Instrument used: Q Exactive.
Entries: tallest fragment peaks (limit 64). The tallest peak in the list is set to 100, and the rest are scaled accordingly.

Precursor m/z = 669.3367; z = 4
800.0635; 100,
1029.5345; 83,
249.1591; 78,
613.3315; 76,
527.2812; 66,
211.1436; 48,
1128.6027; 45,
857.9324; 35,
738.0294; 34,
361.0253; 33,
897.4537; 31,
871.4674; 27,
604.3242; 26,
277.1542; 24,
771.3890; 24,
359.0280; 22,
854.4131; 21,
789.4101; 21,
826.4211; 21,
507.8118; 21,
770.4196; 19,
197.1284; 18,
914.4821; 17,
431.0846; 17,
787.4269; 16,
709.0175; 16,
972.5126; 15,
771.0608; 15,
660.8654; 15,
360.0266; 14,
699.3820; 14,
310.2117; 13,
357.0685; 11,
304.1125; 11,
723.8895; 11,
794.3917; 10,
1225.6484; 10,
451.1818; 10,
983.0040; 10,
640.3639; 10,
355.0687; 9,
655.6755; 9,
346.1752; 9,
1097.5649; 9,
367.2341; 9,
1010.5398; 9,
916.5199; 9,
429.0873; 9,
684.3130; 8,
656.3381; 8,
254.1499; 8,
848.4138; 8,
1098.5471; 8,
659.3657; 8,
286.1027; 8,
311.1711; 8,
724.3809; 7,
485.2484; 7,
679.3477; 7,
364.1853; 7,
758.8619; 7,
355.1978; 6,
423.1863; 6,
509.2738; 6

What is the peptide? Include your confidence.
LYSVSC(cam)HLHMETSDFLGGLRPVR
Estimated probability: 99%

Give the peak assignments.
507.8118 → y_9^2+
659.3657 → y_12^2+
723.8895 → y_13^2+
789.4101 → y_14^2+
857.9324 → y_15^2+
914.4821 → y_16^2+
983.0040 → y_17^2+
655.6755 → y_17^3+
709.0175 → y_18^3+
738.0294 → y_19^3+
771.0608 → y_20^3+
800.0635 → y_21^3+
854.4131 → y_22^3+
277.1542 → b_2
364.1853 → b_3
346.1752 → b_3-18
249.1591 → a_2
286.1027 → internal TSD-18
304.1125 → internal TSD
451.1818 → internal TSDF
724.3809 → y_13^2+ 13C
771.3890 → y_20^3+ 13C

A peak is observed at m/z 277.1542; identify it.
That peak, m/z 277.1542, is b_2: the first 2 residues (LY), charge 1+.

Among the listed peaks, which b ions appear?
b2 and b3.